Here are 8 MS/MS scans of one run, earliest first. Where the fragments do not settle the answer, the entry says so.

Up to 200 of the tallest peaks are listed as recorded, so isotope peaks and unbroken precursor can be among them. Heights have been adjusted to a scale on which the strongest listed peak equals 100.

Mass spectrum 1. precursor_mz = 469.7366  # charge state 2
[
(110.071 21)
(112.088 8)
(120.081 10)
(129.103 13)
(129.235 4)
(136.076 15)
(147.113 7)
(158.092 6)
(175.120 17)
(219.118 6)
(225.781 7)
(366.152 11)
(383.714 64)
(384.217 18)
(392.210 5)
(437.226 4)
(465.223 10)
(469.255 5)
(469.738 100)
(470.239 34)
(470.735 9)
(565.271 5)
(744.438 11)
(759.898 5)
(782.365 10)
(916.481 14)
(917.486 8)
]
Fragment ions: nothing assigned
Peptide: no confident match

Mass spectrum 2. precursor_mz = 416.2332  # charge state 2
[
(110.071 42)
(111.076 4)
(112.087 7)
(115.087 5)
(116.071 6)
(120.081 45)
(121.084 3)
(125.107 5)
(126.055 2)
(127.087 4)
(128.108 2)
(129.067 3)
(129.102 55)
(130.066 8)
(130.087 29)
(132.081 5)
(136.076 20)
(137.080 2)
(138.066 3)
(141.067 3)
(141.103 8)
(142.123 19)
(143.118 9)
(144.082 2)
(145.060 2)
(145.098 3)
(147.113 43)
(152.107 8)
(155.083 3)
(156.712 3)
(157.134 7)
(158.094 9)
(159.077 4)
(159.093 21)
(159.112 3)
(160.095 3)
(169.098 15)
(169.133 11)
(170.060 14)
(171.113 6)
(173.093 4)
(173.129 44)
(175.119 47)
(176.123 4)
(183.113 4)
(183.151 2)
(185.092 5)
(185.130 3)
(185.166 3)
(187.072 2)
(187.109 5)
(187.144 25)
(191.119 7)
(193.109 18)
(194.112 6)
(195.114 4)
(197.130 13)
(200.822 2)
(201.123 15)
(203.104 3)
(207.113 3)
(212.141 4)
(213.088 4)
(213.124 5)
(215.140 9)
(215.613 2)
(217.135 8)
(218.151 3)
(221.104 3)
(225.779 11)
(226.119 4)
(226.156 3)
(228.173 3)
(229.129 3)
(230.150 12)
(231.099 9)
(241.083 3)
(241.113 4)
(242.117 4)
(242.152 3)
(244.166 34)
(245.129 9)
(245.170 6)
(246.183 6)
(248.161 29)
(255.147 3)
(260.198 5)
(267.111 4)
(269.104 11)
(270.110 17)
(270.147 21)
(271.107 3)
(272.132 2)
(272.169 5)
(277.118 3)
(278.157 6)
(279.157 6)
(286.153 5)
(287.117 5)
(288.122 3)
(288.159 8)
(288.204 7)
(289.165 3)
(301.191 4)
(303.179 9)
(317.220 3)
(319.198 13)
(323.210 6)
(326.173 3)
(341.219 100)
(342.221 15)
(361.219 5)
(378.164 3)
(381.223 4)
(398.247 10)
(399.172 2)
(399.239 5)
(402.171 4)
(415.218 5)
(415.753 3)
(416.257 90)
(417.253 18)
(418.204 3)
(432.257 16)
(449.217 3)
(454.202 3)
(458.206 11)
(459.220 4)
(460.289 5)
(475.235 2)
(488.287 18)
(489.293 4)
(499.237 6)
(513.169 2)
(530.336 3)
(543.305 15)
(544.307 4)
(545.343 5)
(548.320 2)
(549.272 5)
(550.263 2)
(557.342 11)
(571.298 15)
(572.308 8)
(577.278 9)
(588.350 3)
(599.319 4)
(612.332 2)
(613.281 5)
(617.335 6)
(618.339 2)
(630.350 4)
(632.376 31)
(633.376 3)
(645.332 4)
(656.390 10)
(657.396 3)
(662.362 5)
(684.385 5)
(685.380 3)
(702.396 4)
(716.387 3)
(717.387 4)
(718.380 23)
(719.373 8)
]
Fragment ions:
147.113 → y1
244.166 → y2
341.219 → y3
488.287 → y4
617.335 → y5
718.380 → y6
215.140 → b2
129.102 → y1-H2O
130.087 → y1-NH3
226.156 → y2-H2O
323.210 → y3-H2O
599.319 → y5-H2O
197.130 → b2-H2O
326.173 → b3-H2O
187.144 → a2
378.164 → TEF internal
120.081 → immonium F
121.084 → immonium F M+1
245.170 → y2 M+1
342.221 → y3 M+1
489.293 → y4 M+1
618.339 → y5 M+1
Peptide: LTEFPPK
Match confidence: 0.95
Modified residues: none; Precursor error: -2.4 ppm

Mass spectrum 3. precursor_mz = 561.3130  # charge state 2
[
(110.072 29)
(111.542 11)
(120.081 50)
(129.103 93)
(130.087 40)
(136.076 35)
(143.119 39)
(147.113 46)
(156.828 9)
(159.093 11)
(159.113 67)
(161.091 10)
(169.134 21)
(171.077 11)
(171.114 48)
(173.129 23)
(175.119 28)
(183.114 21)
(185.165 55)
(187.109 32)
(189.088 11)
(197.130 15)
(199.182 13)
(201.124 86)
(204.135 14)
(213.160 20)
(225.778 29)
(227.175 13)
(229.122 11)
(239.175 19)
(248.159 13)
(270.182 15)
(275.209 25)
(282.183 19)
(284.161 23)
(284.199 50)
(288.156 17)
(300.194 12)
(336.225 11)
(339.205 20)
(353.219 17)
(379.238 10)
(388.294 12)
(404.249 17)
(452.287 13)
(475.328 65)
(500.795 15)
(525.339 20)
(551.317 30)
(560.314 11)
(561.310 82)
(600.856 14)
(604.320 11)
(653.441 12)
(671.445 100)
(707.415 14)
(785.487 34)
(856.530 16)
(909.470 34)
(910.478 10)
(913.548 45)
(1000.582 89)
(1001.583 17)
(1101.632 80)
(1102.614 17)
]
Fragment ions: nothing assigned
Peptide: unknown

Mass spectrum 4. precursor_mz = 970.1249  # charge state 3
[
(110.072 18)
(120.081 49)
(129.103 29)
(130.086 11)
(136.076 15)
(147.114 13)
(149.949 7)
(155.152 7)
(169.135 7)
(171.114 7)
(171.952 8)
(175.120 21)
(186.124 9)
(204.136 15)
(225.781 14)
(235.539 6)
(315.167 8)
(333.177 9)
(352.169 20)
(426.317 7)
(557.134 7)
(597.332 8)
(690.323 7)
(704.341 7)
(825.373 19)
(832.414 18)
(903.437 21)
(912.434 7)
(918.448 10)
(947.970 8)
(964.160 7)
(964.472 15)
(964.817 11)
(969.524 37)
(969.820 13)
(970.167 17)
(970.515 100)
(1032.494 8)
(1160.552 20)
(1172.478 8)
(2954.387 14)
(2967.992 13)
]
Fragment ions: nothing assigned
Peptide: unknown

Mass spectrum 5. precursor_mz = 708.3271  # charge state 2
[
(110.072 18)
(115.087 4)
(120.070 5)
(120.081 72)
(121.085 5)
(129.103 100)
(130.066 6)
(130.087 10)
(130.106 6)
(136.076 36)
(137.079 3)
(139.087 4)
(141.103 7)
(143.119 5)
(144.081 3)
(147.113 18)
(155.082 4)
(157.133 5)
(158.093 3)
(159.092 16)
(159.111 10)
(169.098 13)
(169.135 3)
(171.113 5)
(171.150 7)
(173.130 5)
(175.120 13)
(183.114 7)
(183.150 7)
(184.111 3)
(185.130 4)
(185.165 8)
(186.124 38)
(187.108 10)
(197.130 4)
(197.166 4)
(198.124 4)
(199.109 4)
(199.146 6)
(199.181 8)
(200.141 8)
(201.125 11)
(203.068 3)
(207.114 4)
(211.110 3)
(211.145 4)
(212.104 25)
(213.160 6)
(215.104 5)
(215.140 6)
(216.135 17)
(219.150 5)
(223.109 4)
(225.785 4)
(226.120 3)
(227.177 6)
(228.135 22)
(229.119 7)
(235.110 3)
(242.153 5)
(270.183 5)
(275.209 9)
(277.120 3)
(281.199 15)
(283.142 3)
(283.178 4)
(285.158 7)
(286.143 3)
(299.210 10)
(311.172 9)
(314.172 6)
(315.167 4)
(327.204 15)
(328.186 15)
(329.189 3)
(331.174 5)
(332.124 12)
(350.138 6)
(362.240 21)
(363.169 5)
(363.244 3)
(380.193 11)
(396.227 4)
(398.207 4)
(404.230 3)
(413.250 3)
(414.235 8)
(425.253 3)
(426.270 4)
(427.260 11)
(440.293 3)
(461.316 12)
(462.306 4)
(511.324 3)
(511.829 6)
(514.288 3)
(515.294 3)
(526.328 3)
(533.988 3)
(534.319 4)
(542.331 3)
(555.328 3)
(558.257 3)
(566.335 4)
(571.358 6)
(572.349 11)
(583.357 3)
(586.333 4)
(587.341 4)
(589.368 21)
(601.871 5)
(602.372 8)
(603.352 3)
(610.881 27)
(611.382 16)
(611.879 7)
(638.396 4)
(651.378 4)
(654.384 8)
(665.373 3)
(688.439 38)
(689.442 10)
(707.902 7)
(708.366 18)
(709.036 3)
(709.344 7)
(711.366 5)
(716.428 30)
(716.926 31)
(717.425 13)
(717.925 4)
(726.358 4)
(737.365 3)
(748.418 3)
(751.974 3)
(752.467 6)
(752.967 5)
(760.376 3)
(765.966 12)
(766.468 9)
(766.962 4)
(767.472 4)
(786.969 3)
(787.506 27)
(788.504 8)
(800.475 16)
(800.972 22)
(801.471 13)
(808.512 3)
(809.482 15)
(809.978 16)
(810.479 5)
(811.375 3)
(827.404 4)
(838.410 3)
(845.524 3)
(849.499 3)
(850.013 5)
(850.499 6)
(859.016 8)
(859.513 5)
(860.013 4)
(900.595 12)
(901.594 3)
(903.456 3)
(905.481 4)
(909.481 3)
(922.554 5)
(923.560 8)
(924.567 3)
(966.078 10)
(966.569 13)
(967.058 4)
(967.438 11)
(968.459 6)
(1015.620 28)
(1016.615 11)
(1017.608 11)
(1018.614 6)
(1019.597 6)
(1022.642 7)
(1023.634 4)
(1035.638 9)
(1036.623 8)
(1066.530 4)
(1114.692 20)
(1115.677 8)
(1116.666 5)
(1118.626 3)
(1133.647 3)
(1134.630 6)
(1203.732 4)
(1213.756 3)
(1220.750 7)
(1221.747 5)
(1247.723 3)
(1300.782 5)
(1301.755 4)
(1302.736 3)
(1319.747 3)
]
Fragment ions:
147.113 → y1
404.230 → y3
737.365 → y6
838.410 → y7
967.438 → y8
1066.530 → y9
203.068 → b2
350.138 → b3
129.103 → y1-H2O
130.087 → y1-NH3
200.141 → y2-H2O
201.125 → y2-NH3
332.124 → b3-H2O
120.081 → immonium F
159.092 → immonium W
121.085 → immonium F M+1
130.106 → y1-H2O M+1
Peptide: DSFVETFEGWAK
Match confidence: 0.25

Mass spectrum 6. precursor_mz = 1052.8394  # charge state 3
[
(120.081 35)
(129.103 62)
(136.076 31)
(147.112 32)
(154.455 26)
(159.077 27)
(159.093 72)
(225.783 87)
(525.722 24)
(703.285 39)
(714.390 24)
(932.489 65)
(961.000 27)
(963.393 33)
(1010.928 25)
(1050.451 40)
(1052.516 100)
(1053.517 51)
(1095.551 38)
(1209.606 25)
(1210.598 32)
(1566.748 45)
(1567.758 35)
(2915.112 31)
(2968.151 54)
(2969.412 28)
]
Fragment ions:
147.112 → y1
714.390 → y6
932.489 → y8
1095.551 → y9
1209.606 → y10
1566.748 → y13
961.000 → y16^2
703.285 → b7
963.393 → b9
1050.451 → b10
525.722 → b10^2
129.103 → y1-H2O
159.077 → a2
120.081 → immonium F
136.076 → immonium Y
159.093 → immonium W
1567.758 → y13 M+1
Peptide: DATDGKDPYSWLQLGNWNYFAANRPEK
Match confidence: 0.90
Modified residues: none; Precursor error: +7.2 ppm

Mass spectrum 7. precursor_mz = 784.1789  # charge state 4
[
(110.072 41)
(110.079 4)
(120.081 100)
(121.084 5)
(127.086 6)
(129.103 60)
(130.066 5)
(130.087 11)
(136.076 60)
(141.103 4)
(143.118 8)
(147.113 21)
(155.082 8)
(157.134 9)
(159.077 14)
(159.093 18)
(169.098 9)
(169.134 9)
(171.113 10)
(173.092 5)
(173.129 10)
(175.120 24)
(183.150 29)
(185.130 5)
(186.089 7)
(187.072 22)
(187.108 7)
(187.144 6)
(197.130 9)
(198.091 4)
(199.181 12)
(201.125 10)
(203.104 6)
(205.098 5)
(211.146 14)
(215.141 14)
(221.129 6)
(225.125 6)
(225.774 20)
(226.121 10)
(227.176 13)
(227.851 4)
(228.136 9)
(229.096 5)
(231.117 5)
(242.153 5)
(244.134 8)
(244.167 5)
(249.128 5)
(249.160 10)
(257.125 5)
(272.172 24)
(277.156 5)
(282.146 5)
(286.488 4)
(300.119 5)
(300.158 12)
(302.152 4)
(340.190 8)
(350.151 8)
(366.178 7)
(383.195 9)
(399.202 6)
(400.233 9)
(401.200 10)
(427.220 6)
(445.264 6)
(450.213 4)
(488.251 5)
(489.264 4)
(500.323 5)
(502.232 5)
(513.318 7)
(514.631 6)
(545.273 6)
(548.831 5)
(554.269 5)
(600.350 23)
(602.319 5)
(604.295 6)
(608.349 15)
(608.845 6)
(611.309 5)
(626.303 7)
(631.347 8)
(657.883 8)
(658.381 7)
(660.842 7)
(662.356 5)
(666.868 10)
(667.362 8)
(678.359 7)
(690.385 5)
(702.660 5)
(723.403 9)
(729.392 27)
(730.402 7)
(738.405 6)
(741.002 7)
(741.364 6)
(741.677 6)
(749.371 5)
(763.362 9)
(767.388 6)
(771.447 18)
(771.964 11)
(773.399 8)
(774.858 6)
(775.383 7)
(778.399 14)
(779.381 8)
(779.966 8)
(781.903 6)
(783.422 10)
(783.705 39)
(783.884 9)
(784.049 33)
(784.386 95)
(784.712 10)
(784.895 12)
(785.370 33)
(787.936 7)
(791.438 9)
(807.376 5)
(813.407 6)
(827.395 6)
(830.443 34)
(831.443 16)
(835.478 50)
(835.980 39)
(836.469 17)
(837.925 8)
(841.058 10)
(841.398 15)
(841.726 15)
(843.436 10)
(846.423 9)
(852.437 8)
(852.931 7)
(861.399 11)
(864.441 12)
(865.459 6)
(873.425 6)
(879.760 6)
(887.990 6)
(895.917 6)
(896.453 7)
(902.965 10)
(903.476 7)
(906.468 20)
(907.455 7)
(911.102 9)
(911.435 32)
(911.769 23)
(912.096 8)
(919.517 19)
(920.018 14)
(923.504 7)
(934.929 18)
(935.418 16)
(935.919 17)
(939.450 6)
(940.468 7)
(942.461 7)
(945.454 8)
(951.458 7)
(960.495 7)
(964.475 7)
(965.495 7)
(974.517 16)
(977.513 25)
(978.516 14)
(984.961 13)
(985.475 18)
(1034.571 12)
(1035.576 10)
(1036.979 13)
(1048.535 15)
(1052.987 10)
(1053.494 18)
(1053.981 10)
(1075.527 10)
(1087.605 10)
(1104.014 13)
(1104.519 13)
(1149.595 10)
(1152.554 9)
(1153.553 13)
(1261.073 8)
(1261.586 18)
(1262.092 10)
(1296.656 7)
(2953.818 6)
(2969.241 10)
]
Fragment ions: nothing assigned
Peptide: no peptide assigned

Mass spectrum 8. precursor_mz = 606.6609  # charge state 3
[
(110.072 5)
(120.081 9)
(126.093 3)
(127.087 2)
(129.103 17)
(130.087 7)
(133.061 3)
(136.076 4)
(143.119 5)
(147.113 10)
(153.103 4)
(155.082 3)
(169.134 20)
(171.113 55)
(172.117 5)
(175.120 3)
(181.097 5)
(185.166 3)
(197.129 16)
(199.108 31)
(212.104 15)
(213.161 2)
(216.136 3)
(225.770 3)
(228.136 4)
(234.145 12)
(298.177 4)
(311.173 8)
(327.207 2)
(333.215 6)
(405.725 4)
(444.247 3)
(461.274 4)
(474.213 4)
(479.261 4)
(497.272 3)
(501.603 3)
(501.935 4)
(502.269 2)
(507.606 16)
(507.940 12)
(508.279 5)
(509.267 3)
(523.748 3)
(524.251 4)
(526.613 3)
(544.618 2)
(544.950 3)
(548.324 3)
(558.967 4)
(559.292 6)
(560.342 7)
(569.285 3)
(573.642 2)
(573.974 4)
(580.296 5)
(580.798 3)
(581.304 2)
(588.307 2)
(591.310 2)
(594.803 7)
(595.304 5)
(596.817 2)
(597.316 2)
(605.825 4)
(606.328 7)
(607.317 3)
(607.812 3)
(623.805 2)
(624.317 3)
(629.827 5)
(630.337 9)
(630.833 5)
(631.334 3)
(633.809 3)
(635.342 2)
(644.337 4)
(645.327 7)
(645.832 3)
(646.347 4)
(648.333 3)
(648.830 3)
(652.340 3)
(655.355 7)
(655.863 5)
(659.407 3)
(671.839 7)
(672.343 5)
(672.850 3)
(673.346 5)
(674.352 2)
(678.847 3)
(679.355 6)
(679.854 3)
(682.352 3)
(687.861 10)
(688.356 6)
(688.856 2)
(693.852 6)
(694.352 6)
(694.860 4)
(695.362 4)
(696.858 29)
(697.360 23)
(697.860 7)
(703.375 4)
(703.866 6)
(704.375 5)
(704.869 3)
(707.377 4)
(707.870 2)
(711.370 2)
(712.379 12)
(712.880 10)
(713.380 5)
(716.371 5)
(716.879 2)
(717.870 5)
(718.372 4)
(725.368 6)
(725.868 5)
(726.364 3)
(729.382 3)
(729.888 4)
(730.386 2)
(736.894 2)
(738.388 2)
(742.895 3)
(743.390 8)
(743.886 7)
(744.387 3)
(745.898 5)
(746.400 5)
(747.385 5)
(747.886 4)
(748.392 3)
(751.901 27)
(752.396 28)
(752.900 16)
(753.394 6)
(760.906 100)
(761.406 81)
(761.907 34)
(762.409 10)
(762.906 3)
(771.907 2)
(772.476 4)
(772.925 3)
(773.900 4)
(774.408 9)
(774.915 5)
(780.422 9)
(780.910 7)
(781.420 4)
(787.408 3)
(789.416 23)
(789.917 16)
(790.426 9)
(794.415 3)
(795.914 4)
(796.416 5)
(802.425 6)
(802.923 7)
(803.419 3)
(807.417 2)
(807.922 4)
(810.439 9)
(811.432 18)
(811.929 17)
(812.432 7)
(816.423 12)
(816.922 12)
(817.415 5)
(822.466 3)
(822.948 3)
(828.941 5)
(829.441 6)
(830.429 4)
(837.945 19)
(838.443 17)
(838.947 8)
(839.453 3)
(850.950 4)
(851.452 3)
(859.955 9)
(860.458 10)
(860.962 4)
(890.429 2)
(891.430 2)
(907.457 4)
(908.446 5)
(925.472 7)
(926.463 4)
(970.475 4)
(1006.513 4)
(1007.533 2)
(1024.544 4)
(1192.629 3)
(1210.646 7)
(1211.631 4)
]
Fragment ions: nothing assigned
Peptide: none found

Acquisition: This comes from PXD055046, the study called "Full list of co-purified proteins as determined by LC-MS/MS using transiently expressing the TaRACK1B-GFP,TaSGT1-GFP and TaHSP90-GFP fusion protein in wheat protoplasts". Source species: Triticum aestivum. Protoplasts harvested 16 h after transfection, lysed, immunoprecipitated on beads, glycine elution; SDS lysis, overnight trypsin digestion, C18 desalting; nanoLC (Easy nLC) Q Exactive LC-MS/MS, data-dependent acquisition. The sample: material: protoplasts; genotype: transient expression of TaSGT1-GFP; treatment: bait TaSGT1-GFP; time: 16 h after transfection; extract: immunoprecipitation eluate. The proteins had been digested by trypsin. Fragmentation used: HCD.